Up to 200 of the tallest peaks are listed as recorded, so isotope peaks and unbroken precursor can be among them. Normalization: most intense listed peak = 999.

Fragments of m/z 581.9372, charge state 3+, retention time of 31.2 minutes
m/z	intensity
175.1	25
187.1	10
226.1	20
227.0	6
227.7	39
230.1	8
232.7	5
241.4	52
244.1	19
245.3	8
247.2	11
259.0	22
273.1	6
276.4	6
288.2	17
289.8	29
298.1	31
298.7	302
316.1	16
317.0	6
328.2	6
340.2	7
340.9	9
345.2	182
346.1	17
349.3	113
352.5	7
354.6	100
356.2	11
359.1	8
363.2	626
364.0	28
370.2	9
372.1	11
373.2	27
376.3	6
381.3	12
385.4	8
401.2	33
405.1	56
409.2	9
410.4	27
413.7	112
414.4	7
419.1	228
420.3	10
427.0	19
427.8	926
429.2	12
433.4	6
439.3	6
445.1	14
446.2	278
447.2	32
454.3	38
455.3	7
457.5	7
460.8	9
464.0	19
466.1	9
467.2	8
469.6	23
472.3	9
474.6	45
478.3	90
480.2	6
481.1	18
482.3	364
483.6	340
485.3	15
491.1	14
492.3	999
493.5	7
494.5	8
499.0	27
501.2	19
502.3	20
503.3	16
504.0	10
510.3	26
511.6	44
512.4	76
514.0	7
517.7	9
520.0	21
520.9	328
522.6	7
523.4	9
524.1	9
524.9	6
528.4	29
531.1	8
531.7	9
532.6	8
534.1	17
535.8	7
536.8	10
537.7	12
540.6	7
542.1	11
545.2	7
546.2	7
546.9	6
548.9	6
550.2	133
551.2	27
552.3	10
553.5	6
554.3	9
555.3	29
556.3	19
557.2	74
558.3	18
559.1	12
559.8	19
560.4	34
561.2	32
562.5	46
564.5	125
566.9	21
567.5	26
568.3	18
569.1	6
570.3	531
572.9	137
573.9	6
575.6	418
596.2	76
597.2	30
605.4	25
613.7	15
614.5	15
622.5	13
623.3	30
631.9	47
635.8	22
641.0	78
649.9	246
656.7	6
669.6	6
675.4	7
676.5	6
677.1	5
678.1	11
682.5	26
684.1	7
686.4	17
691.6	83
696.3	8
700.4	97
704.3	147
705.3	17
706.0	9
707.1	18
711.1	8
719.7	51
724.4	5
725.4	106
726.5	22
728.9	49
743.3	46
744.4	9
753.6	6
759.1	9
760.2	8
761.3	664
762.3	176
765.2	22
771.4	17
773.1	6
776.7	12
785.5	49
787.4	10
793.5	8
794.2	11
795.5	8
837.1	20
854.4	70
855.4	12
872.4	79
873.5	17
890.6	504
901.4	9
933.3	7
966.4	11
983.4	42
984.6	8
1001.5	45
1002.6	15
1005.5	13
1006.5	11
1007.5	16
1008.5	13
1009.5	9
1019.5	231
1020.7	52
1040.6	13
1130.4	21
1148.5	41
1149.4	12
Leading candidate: [+229.1629]-DHNEEEGEETGLR
ID confidence: 0.99
Elemental formula: C67[13C]4H111N20[15N]O30 | Error: -0.7 ppm | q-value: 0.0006 | Organism: Homo sapiens | Order not shown by the fragments: D1-H2, T10-G11
Assignments: 175.1 y1, 446.2 y4, 704.3 y6, 761.3 y7, 890.6 y8, 1019.5 y9, 510.3 y9++, 1148.5 y10, 631.9 y11++, 482.3 b2, 596.2 b3, 298.7 b3++, 725.4 b4, 363.2 b4++, 854.4 b5, 427.8 b5++, 983.4 b6, 492.3 b6++, 520.9 b7++, 649.9 b9++, 728.9 b11++, 785.5 b12++, 454.3 a2, 345.2 y3 or b1, 691.6 b10-H2O++ or y12-H2O++, 700.4 b10++ or y12++, 447.2 y4 isotope, 597.2 b3 isotope, 705.3 y6 isotope, 726.5 b4 isotope, 762.3 y7 isotope, 855.4 b5 isotope, 984.6 b6 isotope, 1020.7 y9 isotope, 1149.4 y10 isotope

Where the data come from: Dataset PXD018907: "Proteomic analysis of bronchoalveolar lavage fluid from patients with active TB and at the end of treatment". The sample derives from Homo sapiens. BALF supernatant filtered, concentrated, albumin/IgG depleted, acetone precipitated, FASP trypsin digestion, TMT 10-plex labelling, pooled, C18 StageTip high-pH fractionation (10 fractions); nanoLC C18, Orbitrap Fusion Lumos, positive DDA SPS-MS3. Sample details: material: bronchoalveolar lavage fluid supernatant; mixed groups: active TB pretreatment and end of treatment in one TMT set; extract: albumin and IgG depleted, C18 StageTip fractionated peptides; fraction: fraction 1. Cleaved with trypsin. Mass spectrometer: Orbitrap Fusion Lumos. Fragmentation method: CID. Fragments were measured at unit resolution, so match them within 0.5 m/z.